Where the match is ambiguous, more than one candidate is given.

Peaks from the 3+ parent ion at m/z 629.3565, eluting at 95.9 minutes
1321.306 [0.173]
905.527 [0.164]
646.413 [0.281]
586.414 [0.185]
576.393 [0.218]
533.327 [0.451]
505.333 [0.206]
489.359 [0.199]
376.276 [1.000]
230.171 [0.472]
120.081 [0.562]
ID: [TMT6plex]-FGVITASEFESLK[TMT6plex] (confidence 99%)
Mods: a TMT 6/10/11-plex tag on the N-terminus and a TMT 6/10/11-plex tag on K13
Molecular formula: C82[13C]8H142N16[15N]2O25
Calculated monoisotopic mass: 1885.0603 Da
Precursor mass error: -6.7 ppm
Intensity explained: 91%
Bond coverage: 6 of 12
Protein match: Apolipoprotein Bb, tandem duplicate 1 isoform X1 (apobb.1, A0A8M2B7H0)
Residues: 3023-3035
Protein's organism: Danio rerio
Residues the ladder does not order: F1-V3, T5-S7, E8-E10
Ion assignments:
1321.306 [0.173] "unassigned"
905.527 [0.164] "b7"
646.413 [0.281] "b4"
586.414 [0.185] "unassigned"
576.393 [0.218] "y3"
533.327 [0.451] "b3"
505.333 [0.206] "a3"
489.359 [0.199] "y2"
376.276 [1.000] "y1"
230.171 [0.472] "tag ion"
120.081 [0.562] "imm F"

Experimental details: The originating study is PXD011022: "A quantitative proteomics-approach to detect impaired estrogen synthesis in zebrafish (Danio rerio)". The specimen is from Danio rerio. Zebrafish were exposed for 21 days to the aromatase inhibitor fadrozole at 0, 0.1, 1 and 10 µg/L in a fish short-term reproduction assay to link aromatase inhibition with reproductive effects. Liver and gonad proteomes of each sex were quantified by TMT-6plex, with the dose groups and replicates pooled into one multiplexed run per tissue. The sample: material: testis; time: 21 days exposure. Digestion of the proteins employed trypsin. MS/MS acquired on Q Exactive.